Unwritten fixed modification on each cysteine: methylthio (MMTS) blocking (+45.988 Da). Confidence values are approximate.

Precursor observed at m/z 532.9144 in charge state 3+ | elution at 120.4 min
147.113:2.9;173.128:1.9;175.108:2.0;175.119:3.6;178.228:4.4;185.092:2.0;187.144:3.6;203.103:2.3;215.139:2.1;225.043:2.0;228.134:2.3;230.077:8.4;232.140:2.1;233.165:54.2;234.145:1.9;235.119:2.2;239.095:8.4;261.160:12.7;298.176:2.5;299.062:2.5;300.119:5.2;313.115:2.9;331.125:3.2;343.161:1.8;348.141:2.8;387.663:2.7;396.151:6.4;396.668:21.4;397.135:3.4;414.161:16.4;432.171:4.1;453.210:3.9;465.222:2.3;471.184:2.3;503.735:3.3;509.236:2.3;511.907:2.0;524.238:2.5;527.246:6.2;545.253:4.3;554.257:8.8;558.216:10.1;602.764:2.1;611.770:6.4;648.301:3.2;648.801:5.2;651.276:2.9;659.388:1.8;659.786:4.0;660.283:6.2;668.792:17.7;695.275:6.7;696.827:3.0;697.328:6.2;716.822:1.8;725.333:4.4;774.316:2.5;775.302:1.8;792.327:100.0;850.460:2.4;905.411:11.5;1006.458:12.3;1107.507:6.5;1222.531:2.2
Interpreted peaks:
internal-TT-CO: 175.108
y1: 175.119
internal-TT-H2O: 185.092
internal-TL-CO: 187.144
internal-TT: 203.103
internal-TL: 215.139
internal-LN: 228.134
internal-ND: 230.077
a2: 233.165
internal-PH: 235.119
b2: 261.160
internal-NDT-H2O: 313.115
internal-NDT: 331.125
internal-LND: 343.161
y5(2+): 348.141
y6-H2O(2+): 387.663
y6(2+): 396.668
internal-NDTT: 432.171
y7(2+): 453.210
y3: 471.184
y8(2+): 503.735
y9-H2O(2+): 545.253
y9(2+): 554.257
y4: 558.216
y10-H2O(2+): 602.764
y10(2+): 611.770
y11-H2O(2+): 659.786
y11-NH3(2+): 660.283
y11(2+): 668.792
y5: 695.275
y12-NH3(2+): 716.822
y12(2+): 725.333
y6-H2O: 774.316
y6-NH3: 775.302
y6: 792.327
y7: 905.411
y8: 1006.458
y9: 1107.507
y10: 1222.531
Matches:
#1 FLNDTTLPHSCFR [99%]
Chemical formula: C70H105N19O20S2; Theoretical neutral mass: 1595.7225 Da; Error: -0.7 ppm; Explained intensity: 78%; Bond coverage: 11 of 12; Species: Mus musculus; Observed mass: 1595.721 Da; Order taken from the database: C11-F12

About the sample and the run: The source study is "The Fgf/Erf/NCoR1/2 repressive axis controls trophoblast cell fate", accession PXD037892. The sample under study is from Mus musculus. The sample: strain: TSGFP trophoblast stem cell line; material: trophoblast stem cells; genotype: Tbl1x-3xFlag overexpression; treatment: PD0325901; dose: 3 µM; extract: anti-FLAG co-immunoprecipitation of nuclear extract, on-bead digest; method: Orbitrap Fusion Lumos. Proteins were subjected to digestion with trypsin. The fragmentation method was HCD.